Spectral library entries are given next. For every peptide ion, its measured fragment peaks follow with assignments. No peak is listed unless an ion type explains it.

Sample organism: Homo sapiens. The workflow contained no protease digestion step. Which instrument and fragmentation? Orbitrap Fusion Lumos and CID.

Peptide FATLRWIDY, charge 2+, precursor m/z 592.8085
182.081	15	y_1
219.112	8	b_2
279.097	6	y_2-H2O
297.108	55	y_2
474.750	10	y_7-H2O++
483.755	6	y_7++
493.266	29	b_8-H2O++
502.271	40	b_8++
752.371	16	y_5
775.425	9	b_6
865.456	11	y_6
870.499	12	b_7-H2O
888.510	100	b_7
966.506	30	y_7
985.522	6	b_8-H2O
1003.537	36	b_8
Est. probability: 99%

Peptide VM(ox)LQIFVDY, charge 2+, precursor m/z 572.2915
182.081	17	y_1
279.097	7	y_2-H2O
297.108	49	y_2
396.176	36	y_3
488.253	10	b_4
543.245	100	y_4
601.338	96	b_5
656.329	10	y_5
748.406	66	b_6
847.474	70	b_7
962.503	57	b_8
Est. probability: 99%